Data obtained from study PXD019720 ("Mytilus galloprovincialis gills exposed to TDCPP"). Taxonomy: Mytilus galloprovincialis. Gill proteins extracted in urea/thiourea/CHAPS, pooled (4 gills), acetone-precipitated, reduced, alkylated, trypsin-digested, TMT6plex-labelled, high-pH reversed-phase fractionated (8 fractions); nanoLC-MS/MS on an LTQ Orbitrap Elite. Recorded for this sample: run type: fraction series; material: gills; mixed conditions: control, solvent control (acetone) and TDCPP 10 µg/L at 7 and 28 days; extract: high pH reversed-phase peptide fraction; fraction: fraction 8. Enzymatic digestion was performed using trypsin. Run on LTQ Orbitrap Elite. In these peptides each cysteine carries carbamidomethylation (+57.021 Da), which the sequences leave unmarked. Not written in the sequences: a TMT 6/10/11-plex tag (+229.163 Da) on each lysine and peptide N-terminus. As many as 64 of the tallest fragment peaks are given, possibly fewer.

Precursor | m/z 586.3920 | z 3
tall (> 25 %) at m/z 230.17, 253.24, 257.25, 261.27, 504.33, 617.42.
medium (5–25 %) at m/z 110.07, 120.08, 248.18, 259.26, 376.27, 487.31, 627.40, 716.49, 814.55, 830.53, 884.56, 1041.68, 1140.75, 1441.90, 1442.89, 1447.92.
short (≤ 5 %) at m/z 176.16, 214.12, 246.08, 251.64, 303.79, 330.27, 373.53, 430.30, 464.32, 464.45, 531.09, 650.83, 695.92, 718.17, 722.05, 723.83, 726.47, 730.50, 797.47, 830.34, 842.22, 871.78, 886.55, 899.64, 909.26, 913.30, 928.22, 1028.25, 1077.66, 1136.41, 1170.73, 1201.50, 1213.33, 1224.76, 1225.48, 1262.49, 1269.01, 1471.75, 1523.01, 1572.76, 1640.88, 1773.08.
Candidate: KLNLNVLQK [99%]
PTMs: only the fixed ones | Theoretical neutral mass: 1756.1543 Da | Error: -0.1 ppm | Explained intensity: 31% | Cleavages seen: 6 of 8 | Taxon: Mytilus galloprovincialis | Precursor neutral mass: 1756.154 Da | Order not shown by the fragments: K1-N3
Matched peaks: 230.17 tag ion, 504.33 y2, 617.42 y3, 1041.68 b5, 376.27 y1, 716.49 y4, 814.55 b3, 830.53 y5, 487.31 y2-NH3, 1140.75 b6, 464.32 b4^2